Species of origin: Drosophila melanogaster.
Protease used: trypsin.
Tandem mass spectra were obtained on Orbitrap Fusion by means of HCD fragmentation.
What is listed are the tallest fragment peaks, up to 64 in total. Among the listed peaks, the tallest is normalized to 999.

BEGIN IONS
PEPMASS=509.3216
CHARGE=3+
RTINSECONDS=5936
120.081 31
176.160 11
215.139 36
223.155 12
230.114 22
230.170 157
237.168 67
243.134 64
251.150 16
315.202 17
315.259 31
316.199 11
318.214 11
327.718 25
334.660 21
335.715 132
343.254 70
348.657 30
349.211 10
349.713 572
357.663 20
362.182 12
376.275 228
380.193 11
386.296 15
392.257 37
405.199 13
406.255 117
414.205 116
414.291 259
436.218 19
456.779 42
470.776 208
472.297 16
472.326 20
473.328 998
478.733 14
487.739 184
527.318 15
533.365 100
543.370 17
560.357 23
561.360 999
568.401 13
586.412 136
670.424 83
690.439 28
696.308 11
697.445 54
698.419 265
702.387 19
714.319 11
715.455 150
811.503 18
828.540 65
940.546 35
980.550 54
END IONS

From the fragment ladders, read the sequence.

The precursor sits at m/z 509.3216 with charge 3+, so the neutral mass is 1524.943 Da.

y ions read from the C-terminal end; the starting point is water plus a proton (19.018):
y1 376.275: +357.257 = K(+229.16)
y2 473.328: +97.053 = P
y3 586.412: +113.084 = L/I
y4 715.455: +129.043 = E
y5 828.540: +113.085 = L/I
What remains between the final y ion and the whole peptide (MH+)? 697.41 = unidentified residues

The b ladder begins at 1.007 (a proton) and is read from the N-terminus:
b1 343.254: +342.247 = L/I with the terminal +229.16
b2 414.291: +71.037 = A
b3 561.360: +147.069 = F
b4 698.419: +137.059 = H
b5 811.503: +113.084 = L/I
b6 940.546: +129.043 = E
MH+ minus water minus the last b ion: 567.39 = unidentified residues

The matching peptide is [+229.1629]-IAFHLELPK[+229.1629]; 1524.943 Da is its calculated mass. These steps cannot tell L from I.

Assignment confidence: secure, 99%
Assignments: 120.081 is immonium F; 215.139 is int(LE-CO); 223.155 is int(HL-CO); 230.170 is cleaved tag; 237.168 is y2^2+; 243.134 is int(LE); 251.150 is int(HL); 315.259 is a1; 343.254 is b1; 349.713 is b4^2+; 362.182 is int(HLE-H2O); 376.275 is y1; 380.193 is int(HLE); 386.296 is a2; 406.255 is b5^2+; 414.291 is b2; 470.776 is b6^2+; 473.328 is y2; 527.318 is b7^2+; 533.365 is a3; 561.360 is b3; 568.401 is y3-H2O; 586.412 is y3; 670.424 is a4; 697.445 is y4-H2O; 698.419 is b4; 715.455 is y4; 811.503 is b5; 828.540 is y5; 940.546 is b6